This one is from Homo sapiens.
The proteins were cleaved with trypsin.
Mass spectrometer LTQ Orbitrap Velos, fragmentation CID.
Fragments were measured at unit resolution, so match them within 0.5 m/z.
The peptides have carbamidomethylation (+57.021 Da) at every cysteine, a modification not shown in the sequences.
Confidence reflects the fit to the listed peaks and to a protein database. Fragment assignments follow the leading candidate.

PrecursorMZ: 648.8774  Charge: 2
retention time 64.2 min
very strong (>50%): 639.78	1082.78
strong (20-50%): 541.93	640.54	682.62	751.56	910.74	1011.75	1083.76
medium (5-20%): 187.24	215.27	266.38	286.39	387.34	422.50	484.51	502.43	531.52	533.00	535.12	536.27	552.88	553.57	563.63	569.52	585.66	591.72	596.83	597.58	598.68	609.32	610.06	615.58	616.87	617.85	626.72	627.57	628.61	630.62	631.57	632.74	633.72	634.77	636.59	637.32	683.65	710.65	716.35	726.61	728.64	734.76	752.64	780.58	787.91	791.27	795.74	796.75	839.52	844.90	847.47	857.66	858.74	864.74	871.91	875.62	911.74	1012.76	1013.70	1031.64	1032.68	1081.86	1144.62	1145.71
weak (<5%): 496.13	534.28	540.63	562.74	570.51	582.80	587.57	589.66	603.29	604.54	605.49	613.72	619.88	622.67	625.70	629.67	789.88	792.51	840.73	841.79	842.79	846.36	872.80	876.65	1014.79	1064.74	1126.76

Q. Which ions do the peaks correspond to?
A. 266.38 (y2) | 422.50 (y4) | 569.52 (y5) | 682.62 (y6) | 795.74 (y7) | 910.74 (y8) | 1011.75 (y9) | 1082.78 (y10) | 541.93 (y10²⁺) | 215.27 (b2) | 286.39 (b3) | 387.34 (b4) | 502.43 (b5) | 615.58 (b6) | 728.64 (b7) | 875.62 (b8) | 1031.64 (b10) | 1064.74 (y10-H2O) | 533.00 (y10-H2O²⁺) | 597.58 (b6-H2O) | 710.65 (b7-H2O) | 857.66 (b8-H2O) | 1126.76 (b11-H2O) | 187.24 (a2) | 639.78 (parent-H2O²⁺) | 570.51 (y5 M+1) | 683.65 (y6 M+1) | 796.75 (y7 M+1) | 876.65 (b8 M+1) | 911.74 (y8 M+1) | 1012.76 (y9 M+1) | 1032.68 (b10 M+1) | 1083.76 (y10 M+1)

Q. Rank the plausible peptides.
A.
#1 TLATDILM[+15.9949]GVLK[+6.0201] (confidence 99%)

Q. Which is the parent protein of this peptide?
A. ATP-dependent RNA helicase DHX15 (DHX15, O43143), residues 266 to 277.